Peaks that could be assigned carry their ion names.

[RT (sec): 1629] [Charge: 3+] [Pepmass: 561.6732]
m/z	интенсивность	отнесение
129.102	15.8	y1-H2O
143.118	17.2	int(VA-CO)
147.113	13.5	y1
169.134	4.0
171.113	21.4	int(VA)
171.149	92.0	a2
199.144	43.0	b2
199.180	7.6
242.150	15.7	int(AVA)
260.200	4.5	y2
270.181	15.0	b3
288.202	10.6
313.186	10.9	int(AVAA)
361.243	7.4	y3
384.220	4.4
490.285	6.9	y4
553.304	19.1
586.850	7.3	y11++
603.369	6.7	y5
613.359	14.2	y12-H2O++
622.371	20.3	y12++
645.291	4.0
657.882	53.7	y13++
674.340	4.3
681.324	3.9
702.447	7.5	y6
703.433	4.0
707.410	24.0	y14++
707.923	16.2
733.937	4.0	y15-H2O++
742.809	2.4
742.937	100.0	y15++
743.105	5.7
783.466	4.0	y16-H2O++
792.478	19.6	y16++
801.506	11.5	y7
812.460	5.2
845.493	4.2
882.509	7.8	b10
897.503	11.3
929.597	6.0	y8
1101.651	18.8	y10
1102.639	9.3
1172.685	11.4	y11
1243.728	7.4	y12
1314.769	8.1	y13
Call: VVAVAAAGDKVVLETIK
Estimated probability: 99%
Mods: none; Elemental formula: C76H135N19O23; Calculated mass: 1681.9978 Da; Error: -0.0 ppm; Bonds covered: 15 of 16; Taxon: Eubacterium maltosivorans; Observed mass: 1681.998 Da; Order taken from the database: G8-D9

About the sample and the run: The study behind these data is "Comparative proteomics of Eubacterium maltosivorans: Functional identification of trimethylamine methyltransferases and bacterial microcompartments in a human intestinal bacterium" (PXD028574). The sample derives from Eubacterium maltosivorans. Digestion of the proteins employed trypsin. The fragmentation method was HCD, and the measurements were made on Orbitrap Exploris 480.